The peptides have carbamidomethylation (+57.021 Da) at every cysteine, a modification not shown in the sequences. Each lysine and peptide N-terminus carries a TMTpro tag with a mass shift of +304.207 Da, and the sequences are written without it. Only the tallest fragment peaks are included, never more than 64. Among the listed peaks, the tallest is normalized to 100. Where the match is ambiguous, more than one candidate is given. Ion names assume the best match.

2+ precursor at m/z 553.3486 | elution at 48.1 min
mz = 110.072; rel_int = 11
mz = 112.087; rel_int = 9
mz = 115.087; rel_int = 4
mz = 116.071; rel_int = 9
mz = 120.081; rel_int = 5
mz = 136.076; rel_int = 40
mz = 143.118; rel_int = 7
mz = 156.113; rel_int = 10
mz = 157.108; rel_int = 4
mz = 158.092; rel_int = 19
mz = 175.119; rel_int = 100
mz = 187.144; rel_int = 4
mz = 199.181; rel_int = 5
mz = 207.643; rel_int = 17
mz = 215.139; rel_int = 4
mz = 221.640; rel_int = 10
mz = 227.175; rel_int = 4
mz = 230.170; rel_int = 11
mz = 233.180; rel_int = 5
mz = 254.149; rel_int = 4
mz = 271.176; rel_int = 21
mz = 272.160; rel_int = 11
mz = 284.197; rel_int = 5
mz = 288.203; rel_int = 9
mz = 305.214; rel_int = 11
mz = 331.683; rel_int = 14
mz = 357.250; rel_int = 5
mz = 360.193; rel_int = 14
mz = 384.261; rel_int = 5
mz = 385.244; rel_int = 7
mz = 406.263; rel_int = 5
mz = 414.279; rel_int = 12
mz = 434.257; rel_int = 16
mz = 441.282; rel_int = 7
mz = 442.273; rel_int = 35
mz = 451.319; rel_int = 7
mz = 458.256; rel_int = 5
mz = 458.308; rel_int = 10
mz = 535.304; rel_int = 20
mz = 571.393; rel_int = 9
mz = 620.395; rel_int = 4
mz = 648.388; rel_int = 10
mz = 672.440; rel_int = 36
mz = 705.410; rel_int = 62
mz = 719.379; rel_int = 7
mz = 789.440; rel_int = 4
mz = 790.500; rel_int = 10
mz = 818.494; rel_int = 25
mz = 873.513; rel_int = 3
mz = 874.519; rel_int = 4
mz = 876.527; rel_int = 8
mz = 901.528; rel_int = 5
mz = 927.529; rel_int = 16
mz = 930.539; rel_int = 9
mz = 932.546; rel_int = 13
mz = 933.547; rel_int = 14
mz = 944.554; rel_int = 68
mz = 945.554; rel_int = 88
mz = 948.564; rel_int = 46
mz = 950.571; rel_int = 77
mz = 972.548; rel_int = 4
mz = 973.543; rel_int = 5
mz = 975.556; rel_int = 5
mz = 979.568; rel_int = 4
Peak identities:
175.119	y1 +R
288.203	y2 +L
458.308	y4 +GL
571.393	y5 +L
672.440	y6 +T
434.257	b1 +E
535.304	b2 +T
648.388	b3 +L
705.410	b4 +G
818.494	b5 +L
157.108	y1-H2O
158.092	y1-NH3
271.176	y2-NH3
384.261	y3-NH3
441.282	y4-NH3
406.263	a1
620.395	a3
790.500	a5
254.149	internal-TLG-H2O
272.160	internal-TLG
284.197	internal-LGL
385.244	internal-TLGL
112.087	R-NH3 immonium
305.214	tag ion
Interpretation: ETLGLLR
Reliability: 99%
Chemical formula: C43[13C]7H89N11[15N]2O14 | Theoretical neutral mass: 1104.6827 Da | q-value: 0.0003 | Source protein: Translation initiation factor eIF2B subunit beta (EIF2B2, P49770) | Observed mass: 1104.683 Da

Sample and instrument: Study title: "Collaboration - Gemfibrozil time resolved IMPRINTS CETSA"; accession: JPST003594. The analysed material came from Homo sapiens. Sample details: strain: PC3; fraction: 12. Enzyme used for proteolysis: trypsin. Note that the data were acquired on Q Exactive with HCD fragmentation.